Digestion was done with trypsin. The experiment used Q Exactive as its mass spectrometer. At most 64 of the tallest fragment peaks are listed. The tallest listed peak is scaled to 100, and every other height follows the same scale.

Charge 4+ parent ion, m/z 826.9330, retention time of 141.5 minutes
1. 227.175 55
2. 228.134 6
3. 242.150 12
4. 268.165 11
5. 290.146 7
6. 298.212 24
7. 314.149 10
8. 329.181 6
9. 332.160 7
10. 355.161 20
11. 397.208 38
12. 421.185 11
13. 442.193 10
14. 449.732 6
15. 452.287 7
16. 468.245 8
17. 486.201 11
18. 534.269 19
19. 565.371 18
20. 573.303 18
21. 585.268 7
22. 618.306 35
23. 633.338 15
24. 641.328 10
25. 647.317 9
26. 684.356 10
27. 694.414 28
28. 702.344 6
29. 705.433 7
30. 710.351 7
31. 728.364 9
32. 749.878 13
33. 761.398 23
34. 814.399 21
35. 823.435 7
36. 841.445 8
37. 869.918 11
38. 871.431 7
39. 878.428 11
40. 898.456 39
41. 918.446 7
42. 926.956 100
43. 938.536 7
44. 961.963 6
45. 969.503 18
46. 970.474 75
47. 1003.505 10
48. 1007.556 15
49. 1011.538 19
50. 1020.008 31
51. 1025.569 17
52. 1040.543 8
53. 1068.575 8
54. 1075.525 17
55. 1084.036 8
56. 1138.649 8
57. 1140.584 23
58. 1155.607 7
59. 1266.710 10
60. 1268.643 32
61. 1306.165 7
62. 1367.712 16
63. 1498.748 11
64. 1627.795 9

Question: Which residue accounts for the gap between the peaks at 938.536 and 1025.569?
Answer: Subtraction gives 87.033, which matches the residue mass of serine (S) (87.032).

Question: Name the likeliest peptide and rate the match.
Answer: ILAPGIEPFSLQVSPQEMVQEIHQVLMDR
P(correct): 99%
Other candidates: none in contention

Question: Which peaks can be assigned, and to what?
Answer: y15 2+ at 926.956; y16 2+ at 970.474; b2 at 227.175; y7 at 898.456; PGIE internal at 397.208; y15 3+ at 618.306; y10 at 1268.643; y17 2+ at 1020.008; b7 at 694.414; b3 at 298.212; y9 at 1140.584; y6 at 761.398; y13 2+ at 814.399; PQE internal at 355.161; y8 at 1011.538; y4 at 534.269; b6 at 565.371; PFSLQ internal at 573.303; b10 at 1025.569; y18-NH3 2+ at 1075.525; y11 at 1367.712; y5 at 633.338; b10-H2O at 1007.556; y12 2+ at 749.878; LQ internal at 242.150; PGI internal at 268.165; y14-NH3 2+ at 869.918; PQEM internal at 486.201; y14 2+ at 878.428; y3 at 421.185; y12 at 1498.748; b12 at 1266.710; y11 2+ at 684.356; PFS-H2O internal at 314.149; SPQE internal at 442.193; PGIEPF internal at 641.328; y16 3+ at 647.317; y13 at 1627.795; b11 at 1138.649; y18 2+ at 1084.036; b9 at 938.536; b5 at 452.287; PQEMV internal at 585.268; y22 2+ at 1306.165; y2 at 290.146; y15-NH3 2+ at 918.446; PFS internal at 332.160; QV internal at 228.134; y7 2+ at 449.732; SLQ internal at 329.181; y16-NH3 2+ at 961.963

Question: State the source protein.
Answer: Clustered mitochondria protein homolog (CLUH, O75153, Homo sapiens), residues 52 to 80; number of other genes with the same peptide: 1.

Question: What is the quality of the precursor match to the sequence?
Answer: The error is +1.0 ppm relative to the theoretical m/z of 826.9322.